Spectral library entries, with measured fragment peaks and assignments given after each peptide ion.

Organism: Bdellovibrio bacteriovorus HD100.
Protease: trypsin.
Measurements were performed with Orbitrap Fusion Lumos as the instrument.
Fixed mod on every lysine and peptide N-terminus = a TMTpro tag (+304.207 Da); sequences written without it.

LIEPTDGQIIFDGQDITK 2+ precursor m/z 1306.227
206.321 5
210.832 5
226.815 100
226.831 48
230.170 5
232.342 4
248.040 4
268.660 4
305.214 12 cleaved tag
390.304 11 a1
418.298 46 b1
447.239 4
451.320 26 y1
499.213 7 internal PTDGQ
531.382 35 b2
549.996 5
552.368 19 y2
612.299 6 internal PTDGQI
632.430 6 a3
658.404 5
660.424 60 b3
665.452 16 y3
780.476 13 y4
865.277 4
886.607 5
910.267 4
965.556 28 y6
973.555 29 b6
976.535 5
1080.584 6 y7
1132.256 5
1158.638 8 b8
1227.659 13 y8
1228.655 15 y8 iso1
1271.712 11 b9
1297.717 6 prec-NH3++
1340.737 14 y9
1384.805 8 b10
1385.803 11 b10 iso1
1638.908 7 y12
1639.888 8
1646.894 8 b12
1647.889 9 b12 iso1
1936.126 5
1953.040 9
Assignment confidence: near certain

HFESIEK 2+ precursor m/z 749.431
216.361 7
219.804 6
220.709 6
226.815 100
226.832 41
228.718 7
230.170 18
232.177 9
244.916 6
305.214 30 cleaved tag
413.119 7
414.278 17 a1
420.240 8
442.272 40 b1
451.320 51 y1
461.791 9
480.249 7
511.868 7
522.356 9
547.369 11
548.370 39
561.344 10 a2
580.362 19 y2
589.338 11 b2
621.329 11
672.890 8
693.444 14 y3
718.385 21 b3
745.471 12
780.477 24 y4
805.416 15 b4
900.478 10
909.521 14 y5
918.499 17 b5
951.496 29
1047.541 21 b6
1056.584 42 y6
1156.058 10
1193.653 8
1312.138 9
1320.683 9
1336.735 41
1338.714 32
1339.735 32
1340.735 41
1342.731 41
Assignment confidence: near certain

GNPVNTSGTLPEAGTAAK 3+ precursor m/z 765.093
199.107 12 internal PE-CO
216.097 10 internal NT
226.815 8
226.831 5
227.102 32 internal PE
228.096 4
230.170 6
287.169 21
298.139 24 internal PEA
305.214 6 cleaved tag
322.705 19
329.145 11
336.703 30
342.140 4
355.161 6 internal PEAG
393.724 20
435.243 18
438.198 13
444.248 39
451.320 59 y1
476.278 73 b2
478.759 18
507.267 14
515.795 13 y8-H2O++
522.357 87 y2
524.801 21 y8++
548.788 12
549.286 16
557.793 13
593.393 45 y3
600.339 6
614.334 5
639.310 4
644.404 15 a4
672.400 100 b4
694.441 21 y4
733.452 9 y5-H2O
751.463 41 y5
758.445 3 a5
786.442 46 b5
804.491 5 y6-H2O
820.429 2
822.499 25 y6
869.475 2 b6-H2O
887.489 17 b6
889.478 2
933.525 5 y7-H2O
951.540 8 y7
956.511 3 b7-H2O
974.524 9 b7
1030.585 15 y8-H2O
1031.571 12 y8-NH3
1032.547 6
1048.595 78 y8
1068.555 3
1088.564 6
1104.594 5 a9
1114.580 26 b9-H2O
1132.591 28 b9
1161.680 3 y9
1201.650 5
1217.671 4
1227.664 14 b10-H2O
1245.673 26 b10
Assignment confidence: near certain